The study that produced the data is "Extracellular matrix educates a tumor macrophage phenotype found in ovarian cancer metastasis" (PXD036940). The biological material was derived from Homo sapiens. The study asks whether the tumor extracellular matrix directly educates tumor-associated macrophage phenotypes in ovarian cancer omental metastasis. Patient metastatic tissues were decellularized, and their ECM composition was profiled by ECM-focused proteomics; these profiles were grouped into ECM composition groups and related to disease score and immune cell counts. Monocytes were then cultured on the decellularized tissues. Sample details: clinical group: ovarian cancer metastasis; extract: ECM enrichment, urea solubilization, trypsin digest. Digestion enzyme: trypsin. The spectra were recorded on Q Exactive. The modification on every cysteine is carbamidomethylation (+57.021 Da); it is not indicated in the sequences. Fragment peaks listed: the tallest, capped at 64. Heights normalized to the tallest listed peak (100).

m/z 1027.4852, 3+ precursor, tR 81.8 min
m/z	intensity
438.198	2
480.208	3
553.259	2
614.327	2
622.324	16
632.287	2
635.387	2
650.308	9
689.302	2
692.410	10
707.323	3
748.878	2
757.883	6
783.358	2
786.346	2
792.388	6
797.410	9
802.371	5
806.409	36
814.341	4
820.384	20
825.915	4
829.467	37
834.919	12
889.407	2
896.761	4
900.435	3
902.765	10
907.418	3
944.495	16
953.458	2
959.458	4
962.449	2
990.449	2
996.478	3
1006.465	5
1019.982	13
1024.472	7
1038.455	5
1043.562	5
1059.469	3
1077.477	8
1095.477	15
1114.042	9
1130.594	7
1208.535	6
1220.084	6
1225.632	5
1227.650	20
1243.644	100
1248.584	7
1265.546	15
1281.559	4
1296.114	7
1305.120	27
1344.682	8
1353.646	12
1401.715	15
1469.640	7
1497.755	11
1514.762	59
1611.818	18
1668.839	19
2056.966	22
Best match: GFP[Oxidation]GPP[Oxidation]GPDGLP[Oxidation]GSMGPP[Oxidation]GTP[Oxidation]SVDHGFLVTR, favoured
Neutral mass: 3079.434 Da
Peak assignments:
m/z 438.198: int(P[Oxidation]GPP[Oxidation]G)
m/z 480.208: int(PP[Oxidation]GPD)
m/z 553.259: int(P[Oxidation]GPDGL)
m/z 622.324: y11(2+)
m/z 635.387: y5
m/z 692.410: y6
m/z 748.878: y14-H2O(2+)
m/z 757.883: y14(2+)
m/z 797.410: y15-H2O(2+)
m/z 806.409: y15(2+)
m/z 825.915: y16-H2O(2+)
m/z 829.467: y7
m/z 834.919: y16(2+)
m/z 900.435: y17(2+)
m/z 944.495: y8
m/z 959.458: y29(3+)
m/z 996.478: a11
m/z 1006.465: b11-H2O
m/z 1019.982: y20-H2O(2+)
m/z 1024.472: b11
m/z 1043.562: y9
m/z 1114.042: y22(2+)
m/z 1130.594: y10
m/z 1220.084: y24(2+)
m/z 1225.632: y11-H2O
m/z 1243.644: y11
m/z 1248.584: y25(2+)
m/z 1296.114: y26-H2O(2+)
m/z 1305.120: y26(2+)
m/z 1344.682: y12
m/z 1353.646: y27(2+)
m/z 1401.715: y13
m/z 1469.640: b16
m/z 1514.762: y14
m/z 1611.818: y15
m/z 1668.839: y16
m/z 2056.966: y20